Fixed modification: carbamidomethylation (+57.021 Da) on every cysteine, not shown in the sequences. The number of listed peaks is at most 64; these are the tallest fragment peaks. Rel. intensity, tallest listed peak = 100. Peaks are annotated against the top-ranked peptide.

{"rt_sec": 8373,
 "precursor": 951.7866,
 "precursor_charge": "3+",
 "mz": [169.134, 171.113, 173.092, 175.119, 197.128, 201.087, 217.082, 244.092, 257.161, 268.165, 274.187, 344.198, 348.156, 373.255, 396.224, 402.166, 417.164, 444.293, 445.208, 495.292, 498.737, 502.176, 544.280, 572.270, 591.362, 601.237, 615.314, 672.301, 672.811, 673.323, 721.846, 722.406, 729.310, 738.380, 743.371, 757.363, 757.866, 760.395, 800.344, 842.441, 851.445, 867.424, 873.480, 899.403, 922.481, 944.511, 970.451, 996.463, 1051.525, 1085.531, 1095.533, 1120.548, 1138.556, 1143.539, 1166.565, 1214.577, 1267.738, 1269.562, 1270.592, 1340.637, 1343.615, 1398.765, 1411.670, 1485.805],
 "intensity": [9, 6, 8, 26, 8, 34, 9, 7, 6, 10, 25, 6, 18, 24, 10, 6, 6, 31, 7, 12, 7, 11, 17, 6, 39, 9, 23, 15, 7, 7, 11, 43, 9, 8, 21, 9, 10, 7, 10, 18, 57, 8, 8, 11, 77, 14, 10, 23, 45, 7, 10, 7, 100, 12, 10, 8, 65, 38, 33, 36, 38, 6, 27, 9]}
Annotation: 169.134 [int(PV-CO)], 171.113 [int(VA)], 173.092 [a2], 175.119 [y1], 197.128 [int(PV)], 201.087 [b2], 217.082 [int(SE)], 244.092 [int(NE)], 257.161 [y2-NH3], 268.165 [int(PVA)], 274.187 [y2], 344.198 [int(FPV)], 348.156 [b3], 373.255 [y3], 396.224 [int(PVAGA)], 417.164 [int(SEAE)], 444.293 [y4], 445.208 [b4], 495.292 [int(PVAGAV)], 502.176 [int(NEEE)], 544.280 [b5], 591.362 [y5], 615.314 [b6], 722.406 [y6], 743.371 [b8], 842.441 [b9], 851.445 [y7], 922.481 [y8], 1051.525 [y9], 1085.531 [b11], 1120.548 [y10-H2O], 1138.556 [y10], 1214.577 [b12], 1340.637 [y12], 1343.615 [b13], 1411.670 [y13]
Peptide call: AEFPVAGAVNEEEVAAMSEAEMFAVVR
Estimated probability: 99%
Other possibilities: none
Chemical formula: C124H193N31O42S2; Calculated mass: 2852.3361 Da; Error: +0.7 ppm; Explained intensity: 69%; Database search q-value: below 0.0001; From protein: Pyruvate dehydrogenase E1 component (B9G79_16325, A0A1Z3NC53); Location: 704-730; Neutral mass: 2852.338 Da
Further peaks fit a co-eluting peptide: GMVESMPLLALQELTGGR, 2+, precursor 951.49. Ions: 760.395 [y7], 873.480 [y8], 944.511 [y9], 1267.738 [y12], 1485.805 [y14]

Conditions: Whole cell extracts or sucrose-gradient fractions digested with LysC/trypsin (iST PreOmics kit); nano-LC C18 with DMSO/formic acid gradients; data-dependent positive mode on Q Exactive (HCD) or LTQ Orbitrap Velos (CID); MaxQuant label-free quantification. Recorded for this sample: organism: Bdellovibrio bacteriovorus; material: cells; extract: whole cell extract; method: Q Exactive, HCD, 120 min gradient. The proteins underwent trypsin digestion. The peptide ions were fragmented by HCD.